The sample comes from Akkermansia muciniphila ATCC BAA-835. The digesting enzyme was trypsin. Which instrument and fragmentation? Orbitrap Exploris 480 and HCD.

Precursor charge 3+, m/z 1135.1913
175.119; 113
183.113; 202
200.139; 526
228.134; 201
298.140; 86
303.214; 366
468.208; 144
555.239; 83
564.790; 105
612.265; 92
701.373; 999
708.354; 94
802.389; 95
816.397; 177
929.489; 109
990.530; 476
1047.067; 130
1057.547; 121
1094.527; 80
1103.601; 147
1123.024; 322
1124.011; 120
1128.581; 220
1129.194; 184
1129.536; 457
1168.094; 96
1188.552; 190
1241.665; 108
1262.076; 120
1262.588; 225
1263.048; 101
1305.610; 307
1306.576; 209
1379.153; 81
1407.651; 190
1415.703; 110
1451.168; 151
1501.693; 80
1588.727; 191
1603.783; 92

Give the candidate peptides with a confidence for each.
QVSSTSGFSFMGGNGENLGMC(+71.04)IAQLDPWDKR (prob. 0.90)

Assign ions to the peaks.
y1+ 175.119
a2+ 200.139
b2+ 228.134
b3-NH3+ 298.140
y2+ 303.214
y9++ 564.790
y5+ 701.373
y11++ 708.354
y13++ 802.389
y6+ 816.397
y7+ 929.489
y8+ 1057.547
y19++ 1094.527
y20++ 1123.024
y9+ 1128.581
prec-H2O+++ 1129.194
prec-H2O+++ 13C 1129.536
y21++ 1188.552
y10+ 1241.665
y22++ 1262.076
y22++ 13C 1262.588
y23++ 1305.610
y24++ 1379.153
y25++ 1407.651
y11+ 1415.703
y26++ 1451.168
y27++ 1501.693
y29++ 1588.727
y13+ 1603.783

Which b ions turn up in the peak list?
b2.

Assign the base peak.
The ion y5+ gives the peak at m/z 701.373; it corresponds to the last 5 residues (PWDKR), charge 1+.

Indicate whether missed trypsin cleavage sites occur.
Yes, 1; the enzyme did not cut after K30.